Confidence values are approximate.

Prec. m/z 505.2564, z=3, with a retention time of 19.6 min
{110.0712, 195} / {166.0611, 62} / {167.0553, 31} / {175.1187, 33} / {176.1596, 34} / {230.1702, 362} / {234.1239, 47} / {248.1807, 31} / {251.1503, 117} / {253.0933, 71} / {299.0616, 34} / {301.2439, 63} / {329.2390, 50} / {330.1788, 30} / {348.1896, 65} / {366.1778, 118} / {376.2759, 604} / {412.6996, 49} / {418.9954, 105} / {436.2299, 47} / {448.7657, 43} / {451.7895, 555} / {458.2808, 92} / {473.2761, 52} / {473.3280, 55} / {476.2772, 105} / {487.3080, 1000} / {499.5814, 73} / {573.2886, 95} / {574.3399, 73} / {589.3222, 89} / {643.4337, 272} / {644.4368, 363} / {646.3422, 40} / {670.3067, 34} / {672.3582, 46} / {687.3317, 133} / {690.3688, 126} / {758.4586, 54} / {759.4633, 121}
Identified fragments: [(230.1702, "tag ion"), (110.0712, "imm(H)"), (687.3317, "y5"), (690.3688, "b4"), (573.2886, "y4"), (458.2808, "b2"), (589.3222, "b3"), (499.5814, "precursor-NH3 3+"), (301.2439, "a1"), (329.2390, "b1"), (412.6996, "y6 2+"), (436.2299, "y3"), (672.3582, "b4-H2O"), (670.3067, "y5-NH3"), (175.1187, "y1")]
Peptide matches:
- [+229.1629]-VEMTHNHNFR, probability 0.99
Mods: a TMT 6/10/11-plex tag on the N-terminus | Chemical formula: C62[13C]4H101N20[15N]O18S | Intensity explained: 27% | Backbone bonds with an ion: 8 of 9 | From protein: Serpin domain-containing protein (SERPIND1, A0ABI8AET7) | Location: 302-311 | Protein's organism: Felis catus | Specificity: one end was not made by the enzyme | Stretches of unproven order: N8-F9

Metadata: Organism(s): Felis catus. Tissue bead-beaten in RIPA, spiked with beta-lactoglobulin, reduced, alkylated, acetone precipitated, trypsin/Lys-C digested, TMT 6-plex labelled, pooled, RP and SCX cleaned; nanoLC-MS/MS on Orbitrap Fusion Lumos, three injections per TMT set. Sample details: material: kidney medulla. Proteolysis was carried out with trypsin. Recorded on Orbitrap Fusion Lumos.